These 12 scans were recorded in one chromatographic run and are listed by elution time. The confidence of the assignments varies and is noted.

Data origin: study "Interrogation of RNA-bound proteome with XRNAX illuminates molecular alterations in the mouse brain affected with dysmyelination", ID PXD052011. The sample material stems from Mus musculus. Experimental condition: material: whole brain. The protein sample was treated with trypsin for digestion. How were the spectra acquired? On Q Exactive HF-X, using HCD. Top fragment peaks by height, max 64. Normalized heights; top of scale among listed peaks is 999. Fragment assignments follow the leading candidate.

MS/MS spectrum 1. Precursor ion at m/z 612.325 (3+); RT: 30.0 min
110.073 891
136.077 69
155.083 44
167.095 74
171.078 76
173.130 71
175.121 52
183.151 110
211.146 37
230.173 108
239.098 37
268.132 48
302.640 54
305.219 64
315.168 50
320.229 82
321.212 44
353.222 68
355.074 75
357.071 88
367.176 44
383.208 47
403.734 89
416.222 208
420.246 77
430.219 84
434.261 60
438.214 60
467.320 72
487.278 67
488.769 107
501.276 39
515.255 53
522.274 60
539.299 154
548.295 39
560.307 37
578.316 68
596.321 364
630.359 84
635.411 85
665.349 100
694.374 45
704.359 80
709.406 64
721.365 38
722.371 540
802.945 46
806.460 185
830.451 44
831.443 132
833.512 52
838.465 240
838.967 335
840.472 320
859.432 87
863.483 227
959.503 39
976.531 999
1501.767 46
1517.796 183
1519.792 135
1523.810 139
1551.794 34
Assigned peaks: [(110.073, "imm H"), (155.083, "int(GP)"), (171.078, "int(P(ox)G)"), (175.121, "y1"), (183.151, "int(PI-CO)"), (211.146, "int(PI)"), (268.132, "int(P(ox)GP)"), (305.219, "whole tag"), (403.734, "y8++"), (420.246, "b1"), (430.219, "b6++"), (488.769, "y10++"), (515.255, "b8++"), (522.274, "y5-NH3"), (539.299, "y5"), (560.307, "b3-H2O"), (578.316, "b3"), (596.321, "y6"), (665.349, "b4"), (694.374, "a5"), (704.359, "b5-H2O"), (709.406, "y7"), (722.371, "b5"), (806.460, "y8"), (859.432, "b6"), (863.483, "y9"), (959.503, "y10-NH3"), (976.531, "y10")]
Ranking:
1) (tmtpro)-DGTSGHP(ox)GPIGPP(ox)GPR (65%)

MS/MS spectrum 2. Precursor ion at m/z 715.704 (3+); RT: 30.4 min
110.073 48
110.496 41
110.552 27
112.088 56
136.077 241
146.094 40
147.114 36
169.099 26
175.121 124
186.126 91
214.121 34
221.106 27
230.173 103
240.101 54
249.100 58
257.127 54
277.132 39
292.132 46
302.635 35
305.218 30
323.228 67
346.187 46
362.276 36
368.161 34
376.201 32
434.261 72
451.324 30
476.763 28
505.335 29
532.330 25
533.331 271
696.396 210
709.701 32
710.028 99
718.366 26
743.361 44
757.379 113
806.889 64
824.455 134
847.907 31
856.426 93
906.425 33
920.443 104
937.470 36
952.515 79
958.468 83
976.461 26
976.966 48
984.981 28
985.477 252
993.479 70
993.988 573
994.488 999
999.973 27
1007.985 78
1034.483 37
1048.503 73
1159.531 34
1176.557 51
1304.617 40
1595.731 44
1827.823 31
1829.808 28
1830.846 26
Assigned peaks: [(112.088, "imm R-NH3"), (136.077, "imm Y"), (175.121, "y1"), (305.218, "whole tag"), (346.187, "y3"), (434.261, "b1"), (505.335, "a2"), (533.331, "b2"), (696.396, "b3"), (709.701, "prec-H2O+++"), (710.028, "prec-NH3+++"), (757.379, "y8-NH3"), (806.889, "y14++"), (824.455, "b4"), (847.907, "y15-NH3++"), (856.426, "y15++"), (920.443, "y9-NH3"), (937.470, "y9"), (952.515, "b5"), (1048.503, "y10-NH3"), (1176.557, "y11-NH3"), (1304.617, "y12-NH3")]
Ranking:
1) (tmtpro)-EVYQQQQYGSGGR(me)GNR (80%)

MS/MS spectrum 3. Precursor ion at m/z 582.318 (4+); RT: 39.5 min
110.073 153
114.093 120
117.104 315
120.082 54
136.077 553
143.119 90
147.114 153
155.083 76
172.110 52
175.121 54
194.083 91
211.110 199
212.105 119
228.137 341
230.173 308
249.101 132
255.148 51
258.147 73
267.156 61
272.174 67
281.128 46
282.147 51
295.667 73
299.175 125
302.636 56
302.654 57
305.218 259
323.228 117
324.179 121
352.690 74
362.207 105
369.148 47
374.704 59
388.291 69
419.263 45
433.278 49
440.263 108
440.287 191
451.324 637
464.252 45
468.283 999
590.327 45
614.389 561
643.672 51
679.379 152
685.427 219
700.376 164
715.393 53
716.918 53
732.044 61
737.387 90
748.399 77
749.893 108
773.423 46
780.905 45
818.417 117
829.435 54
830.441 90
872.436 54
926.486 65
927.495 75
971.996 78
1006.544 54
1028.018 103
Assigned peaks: [(136.077, "imm Y"), (419.263, "b2"), (451.324, "y1"), (468.283, "y6-H2O++"), (590.327, "b5"), (773.423, "y12-H2O++"), (830.441, "y14-H2O++")]
Ranking:
1) (tmtpro)-GGGGGGGGSSYVSSSRSATK(tmtpro) isolated at M+2 (45%)

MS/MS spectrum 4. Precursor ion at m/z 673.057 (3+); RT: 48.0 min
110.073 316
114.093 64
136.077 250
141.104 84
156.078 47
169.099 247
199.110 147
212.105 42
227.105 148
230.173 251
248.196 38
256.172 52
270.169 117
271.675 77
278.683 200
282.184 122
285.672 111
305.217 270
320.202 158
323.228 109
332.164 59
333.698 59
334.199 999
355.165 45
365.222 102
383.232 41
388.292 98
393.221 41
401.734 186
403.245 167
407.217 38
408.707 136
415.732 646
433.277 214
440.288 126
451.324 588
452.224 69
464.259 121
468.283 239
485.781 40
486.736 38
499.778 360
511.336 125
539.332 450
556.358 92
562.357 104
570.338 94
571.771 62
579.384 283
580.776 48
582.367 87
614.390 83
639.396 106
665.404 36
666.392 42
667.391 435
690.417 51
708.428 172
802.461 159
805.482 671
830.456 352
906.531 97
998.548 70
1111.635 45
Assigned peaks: [(110.073, "imm H"), (136.077, "imm Y"), (141.104, "int(PA-CO)"), (169.099, "int(PA)"), (199.110, "int(TP)"), (227.105, "int(PE)"), (270.169, "b2++"), (282.184, "int(PAL)"), (305.217, "whole tag"), (332.164, "int(YPA)"), (334.199, "b3++"), (355.165, "int(PEQ)"), (383.232, "int(PALT)"), (403.245, "y4++"), (407.217, "b4-NH3++"), (415.732, "b4++"), (451.324, "y1"), (464.259, "b5++"), (499.778, "b6++"), (511.336, "a2"), (539.332, "b2"), (562.357, "y2-NH3"), (579.384, "y2"), (639.396, "a3"), (667.391, "b3"), (690.417, "y3-H2O"), (708.428, "y3"), (802.461, "a4"), (805.482, "y4"), (830.456, "b4"), (906.531, "y5"), (998.548, "b6"), (1111.635, "b7")]
Ranking:
1) (tmtpro)-PHQYPALTPEQK(tmtpro) (75%)

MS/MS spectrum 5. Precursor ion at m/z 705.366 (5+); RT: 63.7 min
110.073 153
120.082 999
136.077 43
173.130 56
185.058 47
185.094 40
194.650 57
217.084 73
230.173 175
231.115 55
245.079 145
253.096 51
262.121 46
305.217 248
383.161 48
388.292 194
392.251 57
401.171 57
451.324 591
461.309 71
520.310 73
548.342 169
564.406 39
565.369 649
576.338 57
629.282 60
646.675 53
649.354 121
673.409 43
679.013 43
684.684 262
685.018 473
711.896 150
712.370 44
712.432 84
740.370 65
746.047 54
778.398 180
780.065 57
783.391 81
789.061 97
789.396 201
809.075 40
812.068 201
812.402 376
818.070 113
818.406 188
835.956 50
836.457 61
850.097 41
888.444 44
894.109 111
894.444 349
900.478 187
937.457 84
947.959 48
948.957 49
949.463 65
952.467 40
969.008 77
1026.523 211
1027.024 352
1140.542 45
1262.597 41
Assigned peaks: [(110.073, "imm H"), (120.082, "imm F"), (185.094, "int(PS)"), (217.084, "int(DT)"), (245.079, "int(DE)"), (253.096, "int(HD)"), (262.121, "int(FN)"), (305.217, "whole tag"), (392.251, "b1"), (401.171, "int(PSES)"), (451.324, "y1"), (520.310, "b2"), (548.342, "y2-NH3"), (565.369, "y2"), (629.282, "int(PSESID)"), (649.354, "b3"), (684.684, "b12+++"), (685.018, "b12+++ M+1"), (711.896, "b7++"), (712.432, "y3"), (746.047, "b14+++"), (778.398, "b4"), (789.061, "b15+++"), (789.396, "b15+++ M+1"), (818.070, "b16+++"), (818.406, "b16+++ M+1"), (835.956, "b9++"), (836.457, "b9++ M+1"), (894.109, "b18+++"), (894.444, "b18+++ M+1"), (900.478, "b10++"), (969.008, "b11++"), (1026.523, "b12++"), (1027.024, "b12++ M+1")]
Ranking:
1) (tmtpro)-SQEEPK(tmtpro)DTFEHDPSESIDEFNK(tmtpro) isolated at M+2 (99%)
PTMs: a TMTpro tag on the N-terminus, a TMTpro tag on K6 and a TMTpro tag on K22 | Cleavages seen: 16 of 21

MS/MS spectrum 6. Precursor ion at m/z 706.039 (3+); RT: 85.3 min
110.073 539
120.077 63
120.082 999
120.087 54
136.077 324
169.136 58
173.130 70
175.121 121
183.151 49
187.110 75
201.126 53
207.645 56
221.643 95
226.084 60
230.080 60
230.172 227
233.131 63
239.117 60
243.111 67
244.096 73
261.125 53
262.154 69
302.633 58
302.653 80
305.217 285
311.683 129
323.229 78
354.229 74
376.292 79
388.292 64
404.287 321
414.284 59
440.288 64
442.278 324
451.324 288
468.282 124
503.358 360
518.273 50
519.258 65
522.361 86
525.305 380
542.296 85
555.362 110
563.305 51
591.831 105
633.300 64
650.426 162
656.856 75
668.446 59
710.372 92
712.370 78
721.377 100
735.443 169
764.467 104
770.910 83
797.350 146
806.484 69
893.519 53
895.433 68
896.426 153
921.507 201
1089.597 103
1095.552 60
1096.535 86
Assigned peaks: [(136.077, "imm Y"), (175.121, "y1"), (262.154, "y2"), (305.217, "whole tag"), (440.288, "a1"), (468.282, "b1"), (519.258, "y4"), (525.305, "b2"), (735.443, "b4"), (797.350, "y6"), (806.484, "b5"), (893.519, "a6"), (896.426, "y7"), (921.507, "b6"), (1089.597, "b8-H2O"), (1096.535, "y9")]
Ranking:
1) (tmtpro)-YGPIADVSIVYDQQ(deam)SR (45%)
2) (tmtpro)-YGPIADVSIVYDQ(deam)QSR (40%)
The peaks do not settle the modification site.

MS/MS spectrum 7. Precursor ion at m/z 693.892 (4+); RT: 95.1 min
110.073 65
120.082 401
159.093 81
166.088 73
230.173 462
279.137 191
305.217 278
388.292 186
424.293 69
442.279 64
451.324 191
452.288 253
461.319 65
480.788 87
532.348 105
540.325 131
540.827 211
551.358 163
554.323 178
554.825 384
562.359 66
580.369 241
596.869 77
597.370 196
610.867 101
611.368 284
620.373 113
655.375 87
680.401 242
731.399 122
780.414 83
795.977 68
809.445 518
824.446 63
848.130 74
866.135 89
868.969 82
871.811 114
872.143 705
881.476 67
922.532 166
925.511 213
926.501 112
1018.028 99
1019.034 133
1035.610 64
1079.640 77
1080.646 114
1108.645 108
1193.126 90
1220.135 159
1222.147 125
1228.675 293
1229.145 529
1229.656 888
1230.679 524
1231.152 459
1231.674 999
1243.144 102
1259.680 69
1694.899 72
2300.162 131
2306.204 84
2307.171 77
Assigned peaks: [(120.082, "imm F"), (305.217, "whole tag"), (451.324, "y1"), (680.401, "y10-H2O++"), (824.446, "y13-NH3++"), (868.969, "b14++"), (925.511, "b15++")]
Ranking:
1) (tmtpro)-TTPSVVAFTADGERLVGM(ox)PAK(tmtpro) isolated at M+1 (30%)

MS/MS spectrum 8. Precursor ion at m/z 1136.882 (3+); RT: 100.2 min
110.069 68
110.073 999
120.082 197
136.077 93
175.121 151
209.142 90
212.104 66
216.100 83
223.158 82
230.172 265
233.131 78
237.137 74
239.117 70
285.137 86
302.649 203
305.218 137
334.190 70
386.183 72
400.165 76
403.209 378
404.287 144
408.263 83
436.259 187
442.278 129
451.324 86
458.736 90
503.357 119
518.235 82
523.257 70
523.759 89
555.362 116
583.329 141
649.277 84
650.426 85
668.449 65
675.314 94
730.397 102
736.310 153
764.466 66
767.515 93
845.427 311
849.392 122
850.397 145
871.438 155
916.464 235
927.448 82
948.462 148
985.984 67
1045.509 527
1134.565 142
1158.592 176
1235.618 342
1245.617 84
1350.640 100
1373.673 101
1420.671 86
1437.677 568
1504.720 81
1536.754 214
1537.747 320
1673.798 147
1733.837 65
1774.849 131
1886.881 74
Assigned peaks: [(110.073, "imm H"), (120.082, "imm F"), (175.121, "y1"), (209.142, "int(HV-CO)"), (216.100, "int(SQ)"), (237.137, "int(HV)"), (239.117, "int(TH)"), (305.218, "whole tag"), (386.183, "y3-NH3"), (403.209, "y3"), (408.263, "a1"), (436.259, "b1"), (518.235, "y4"), (583.329, "b2"), (649.277, "y5"), (730.397, "b3"), (736.310, "y6"), (845.427, "b4"), (849.392, "y7"), (850.397, "y7 M+1"), (916.464, "b5"), (927.448, "b13-NH3++"), (948.462, "y8"), (1045.509, "b6"), (1134.565, "y10"), (1158.592, "b7"), (1235.618, "y11"), (1245.617, "b8"), (1350.640, "y12"), (1373.673, "b9"), (1437.677, "y13"), (1504.720, "b10"), (1536.754, "y14"), (1537.747, "y14 M+1"), (1673.798, "y15"), (1733.837, "b12"), (1774.849, "y16")]
Ranking:
1) (tmtpro)-MFFDAELSQMQTHVSDTSVVLSMDNNR isolated at M+2 (80%)
2) (tmtpro)-MFFDAELSQMQ(deam)THVSDTSVVLSMDNNR isolated at M+1 (20%)
Deamidation and a 13C precursor both add about 1 Da.

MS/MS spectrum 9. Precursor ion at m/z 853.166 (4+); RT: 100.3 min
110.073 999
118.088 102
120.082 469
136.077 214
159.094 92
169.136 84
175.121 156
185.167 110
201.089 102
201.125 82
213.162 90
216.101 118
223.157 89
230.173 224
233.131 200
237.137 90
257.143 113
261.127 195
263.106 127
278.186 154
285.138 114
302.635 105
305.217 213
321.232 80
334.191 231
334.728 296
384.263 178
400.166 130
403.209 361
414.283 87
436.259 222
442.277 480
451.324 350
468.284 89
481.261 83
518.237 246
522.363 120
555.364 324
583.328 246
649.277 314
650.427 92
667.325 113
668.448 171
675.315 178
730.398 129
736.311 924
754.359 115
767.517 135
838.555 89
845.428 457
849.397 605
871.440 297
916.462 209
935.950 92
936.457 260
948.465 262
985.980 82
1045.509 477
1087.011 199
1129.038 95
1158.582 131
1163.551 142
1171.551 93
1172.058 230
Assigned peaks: [(110.073, "imm H"), (120.082, "imm F"), (175.121, "y1"), (185.167, "int(VL-CO)"), (201.089, "int(AE)"), (201.125, "int(LS)"), (213.162, "int(VL)"), (216.101, "int(SQ)"), (237.137, "int(HV)"), (263.106, "int(FD)"), (305.217, "whole tag"), (403.209, "y3"), (436.259, "b1"), (518.237, "y4"), (583.328, "b2"), (649.277, "y5"), (730.398, "b3"), (736.311, "y6"), (845.428, "b4"), (849.397, "y7"), (916.462, "b5"), (935.950, "b13++"), (936.457, "b13++ M+1"), (948.465, "y8"), (1045.509, "b6"), (1158.582, "b7"), (1171.551, "b18-H2O++"), (1172.058, "b18-H2O++ M+1")]
Ranking:
1) (tmtpro)-MFFDAELSQMQTHVSDTSVVLSMDNNR isolated at M+3 (40%)
2) (tmtpro)-MFFDAELSQMQ(deam)THVSDTSVVLSMDNNR isolated at M+2 (30%)
3) (tmtpro)-MFFDAELSQ(deam)MQTHVSDTSVVLSMDNNR isolated at M+2 (25%)
Deamidation and a 13C precursor both add about 1 Da.

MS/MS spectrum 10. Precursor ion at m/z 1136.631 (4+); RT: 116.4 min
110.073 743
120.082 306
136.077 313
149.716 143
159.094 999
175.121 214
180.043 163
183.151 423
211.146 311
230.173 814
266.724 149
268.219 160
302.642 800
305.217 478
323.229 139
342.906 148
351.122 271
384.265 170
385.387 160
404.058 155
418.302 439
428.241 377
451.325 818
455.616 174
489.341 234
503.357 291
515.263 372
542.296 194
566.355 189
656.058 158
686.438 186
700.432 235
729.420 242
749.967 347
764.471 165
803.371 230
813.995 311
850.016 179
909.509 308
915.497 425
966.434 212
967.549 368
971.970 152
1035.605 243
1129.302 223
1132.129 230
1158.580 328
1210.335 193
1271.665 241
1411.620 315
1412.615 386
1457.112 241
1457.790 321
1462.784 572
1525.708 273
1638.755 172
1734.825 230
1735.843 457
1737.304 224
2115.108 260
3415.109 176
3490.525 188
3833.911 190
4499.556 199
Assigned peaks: [(136.077, "imm Y"), (159.094, "imm W"), (305.217, "whole tag"), (418.302, "b1"), (451.325, "y1"), (489.341, "b2"), (566.355, "y2"), (700.432, "b7++"), (729.420, "y3"), (749.967, "b8++"), (813.995, "b9++"), (909.509, "y9++"), (915.497, "y4"), (967.549, "b6"), (1132.129, "prec-NH3++++"), (1158.580, "y6"), (1271.665, "y7")]
Ranking:
1) (tmtpro)-LASYLDK(tmtpro)VQALEEANNDLENK(tmtpro)IQDWYDK(tmtpro) isolated at M+1 (65%)
2) (tmtpro)-LASYLDK(tmtpro)VQALEEANN(deam)DLENK(tmtpro)IQDWYDK(tmtpro) (10%)
3) (tmtpro)-LASYLDK(tmtpro)VQALEEAN(deam)NDLENK(tmtpro)IQDWYDK(tmtpro) (10%)
Deamidation and a 13C precursor both add about 1 Da.

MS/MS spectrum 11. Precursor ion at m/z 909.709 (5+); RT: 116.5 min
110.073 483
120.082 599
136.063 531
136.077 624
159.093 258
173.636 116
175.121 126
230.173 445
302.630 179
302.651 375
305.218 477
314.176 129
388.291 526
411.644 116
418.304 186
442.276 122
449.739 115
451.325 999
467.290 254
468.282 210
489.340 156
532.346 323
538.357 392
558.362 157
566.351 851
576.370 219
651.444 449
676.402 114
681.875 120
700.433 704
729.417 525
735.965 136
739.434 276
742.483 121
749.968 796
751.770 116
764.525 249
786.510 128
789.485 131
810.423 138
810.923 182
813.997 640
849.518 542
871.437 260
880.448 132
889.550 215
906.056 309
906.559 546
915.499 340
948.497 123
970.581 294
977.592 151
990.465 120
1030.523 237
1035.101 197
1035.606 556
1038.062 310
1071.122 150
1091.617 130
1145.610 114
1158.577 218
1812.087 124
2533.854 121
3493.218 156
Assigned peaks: [(136.077, "imm Y"), (159.093, "imm W"), (305.218, "whole tag"), (314.176, "int(ALE)"), (418.304, "b1"), (449.739, "y4-NH3++"), (451.325, "y1"), (489.340, "b2"), (558.362, "b3-H2O"), (566.351, "y2"), (576.370, "b3"), (676.402, "int(ENK(tmtpro))"), (700.433, "b7++"), (729.417, "y3"), (739.434, "b4"), (749.968, "b8++"), (789.485, "int(LENK(tmtpro))"), (813.997, "b9++"), (849.518, "b10++"), (906.056, "b11++"), (906.559, "b11++ M+1"), (915.499, "y4"), (970.581, "b12++"), (1030.523, "y5"), (1035.101, "b13++"), (1035.606, "b13++ M+1"), (1158.577, "y6")]
Ranking:
1) (tmtpro)-LASYLDK(tmtpro)VQALEEANNDLENK(tmtpro)IQDWYDK(tmtpro) isolated at M+2 (60%)
2) (tmtpro)-LASYLDK(tmtpro)VQALEEANN(deam)DLENK(tmtpro)IQDWYDK(tmtpro) isolated at M+1 (20%)
3) (tmtpro)-LASYLDK(tmtpro)VQALEEANNDLEN(deam)K(tmtpro)IQDWYDK(tmtpro) isolated at M+1 (15%)
Deamidation and a 13C precursor both add about 1 Da.

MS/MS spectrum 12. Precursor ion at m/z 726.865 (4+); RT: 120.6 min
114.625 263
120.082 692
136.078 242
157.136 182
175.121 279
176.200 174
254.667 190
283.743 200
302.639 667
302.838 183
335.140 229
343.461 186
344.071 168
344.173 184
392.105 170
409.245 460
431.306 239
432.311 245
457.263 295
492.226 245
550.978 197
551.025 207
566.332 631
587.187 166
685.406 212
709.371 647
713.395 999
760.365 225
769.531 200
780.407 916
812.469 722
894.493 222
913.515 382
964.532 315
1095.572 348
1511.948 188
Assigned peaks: [(120.082, "imm F"), (136.078, "imm Y"), (175.121, "y1"), (335.140, "int(NGY)"), (492.226, "y4-NH3"), (566.332, "b3"), (685.406, "a4"), (709.371, "y6"), (713.395, "b4"), (780.407, "y7"), (812.469, "b5"), (913.515, "b6"), (964.532, "y9"), (1095.572, "y10")]
Ranking:
1) (tmtpro)-GFGFVTMTNYDEAAMAIASLNGYR isolated at M+1 (85%)
2) (tmtpro)-GFGFVTMTN(deam)YDEAAMAIASLNGYR (5%)
Deamidation and a 13C precursor both add about 1 Da.
PTMs: a TMTpro tag on the N-terminus | Cleavages seen: 9 of 23